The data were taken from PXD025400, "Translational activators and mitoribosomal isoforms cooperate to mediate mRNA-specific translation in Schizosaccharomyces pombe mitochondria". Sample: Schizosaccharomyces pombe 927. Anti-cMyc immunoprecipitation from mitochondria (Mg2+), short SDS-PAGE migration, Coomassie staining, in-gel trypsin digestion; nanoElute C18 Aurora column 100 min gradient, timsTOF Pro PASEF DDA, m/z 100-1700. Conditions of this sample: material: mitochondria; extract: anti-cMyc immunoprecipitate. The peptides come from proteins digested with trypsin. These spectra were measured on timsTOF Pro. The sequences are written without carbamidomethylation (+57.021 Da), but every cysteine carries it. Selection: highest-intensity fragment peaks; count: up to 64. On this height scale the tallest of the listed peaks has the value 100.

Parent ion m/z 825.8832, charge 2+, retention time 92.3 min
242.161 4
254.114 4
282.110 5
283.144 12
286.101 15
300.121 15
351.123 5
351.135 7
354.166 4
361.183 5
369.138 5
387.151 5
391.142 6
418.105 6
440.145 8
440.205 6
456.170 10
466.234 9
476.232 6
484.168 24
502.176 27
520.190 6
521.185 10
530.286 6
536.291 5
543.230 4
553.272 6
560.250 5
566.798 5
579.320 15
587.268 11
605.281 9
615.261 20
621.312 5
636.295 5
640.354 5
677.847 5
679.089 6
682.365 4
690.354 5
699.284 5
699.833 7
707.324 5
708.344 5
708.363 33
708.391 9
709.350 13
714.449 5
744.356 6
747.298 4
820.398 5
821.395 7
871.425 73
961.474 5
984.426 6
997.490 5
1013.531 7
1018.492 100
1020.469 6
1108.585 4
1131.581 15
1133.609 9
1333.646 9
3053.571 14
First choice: ESTSDIFYELTSMK (firm, 99%)
Modifications: none; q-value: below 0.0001; Source protein: V-type proton ATPase catalytic subunit A (vma1, P31406); Organism: Schizosaccharomyces pombe; Precursor neutral mass: 1649.752 Da; Residues whose order the peaks leave open: E1-T3, S4-D5, T11-K14
Fragment annotation: 466.234 -> y4; 579.320 -> y5; 708.363 -> y6; 871.425 -> y7; 1018.492 -> y8; 1131.581 -> y9; 1333.646 -> y11; 520.190 -> b5; 690.354 -> y6-H2O; 300.121 -> b3-H2O; 387.151 -> b4-H2O; 502.176 -> b5-H2O; 615.261 -> b6-H2O; 553.272 -> internal-IFYE